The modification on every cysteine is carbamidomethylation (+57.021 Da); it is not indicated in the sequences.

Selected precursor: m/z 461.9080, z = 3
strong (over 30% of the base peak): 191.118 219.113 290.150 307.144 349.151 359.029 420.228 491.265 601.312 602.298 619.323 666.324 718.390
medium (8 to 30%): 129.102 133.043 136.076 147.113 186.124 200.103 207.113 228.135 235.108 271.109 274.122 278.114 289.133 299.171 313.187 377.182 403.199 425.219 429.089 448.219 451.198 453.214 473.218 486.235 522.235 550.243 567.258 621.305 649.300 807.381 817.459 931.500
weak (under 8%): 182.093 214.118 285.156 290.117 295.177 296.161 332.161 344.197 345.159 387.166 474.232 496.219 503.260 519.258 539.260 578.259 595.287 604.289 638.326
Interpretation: AFAYNVVQALCK
Probability correct: 99%
Lower-ranked matches: nothing close
Elemental formula: C63H98N16O17S; Explained intensity: 76%; Protein match: Cytosol aminopeptidase (g.22067, A0A1B6F8M8); Neutral mass: 1382.702 Da
Fragment annotation: 147.113 [y1], 307.144 [y2], 420.228 [y3], 491.265 [y4], 619.323 [y5], 718.390 [y6], 817.459 [y7], 931.500 [y8], 219.113 [b2], 290.150 [b3], 453.214 [b4], 567.258 [b5], 666.324 [b6], 129.102 [y1-H2O], 289.133 [y2-H2O], 290.117 [y2-NH3], 403.199 [y3-NH3], 602.298 [y5-NH3], 649.300 [b6-NH3], 191.118 [a2], 425.219 [a4], 539.260 [a5], 638.326 [a6], 186.124 [internal NV-CO], 200.103 [internal QA], 207.113 [internal AY-CO], 214.118 [internal NV], 228.135 [internal VQ], 235.108 [internal AY], 274.122 [internal LC], 278.114 [internal YN], 299.171 [internal VQA], 313.187 [internal NVV], 345.159 [internal ALC], 349.151 [internal AYN], 377.182 [internal YNV], 448.219 [internal AYNV], 473.218 [internal QALC], 496.219 [internal FAYN], 133.043 [imm(C(cam))], 136.076 [imm(Y)]

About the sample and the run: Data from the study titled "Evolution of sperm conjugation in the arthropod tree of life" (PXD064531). Recorded for this sample: organism: Cuerna striata; material: spermatostyles (pooled from several males); extract: SDS-PAGE gel slice, in-gel tryptic digest; fraction: gel slice 2. enzyme=trypsin. Acquisition was done on Orbitrap Fusion Lumos.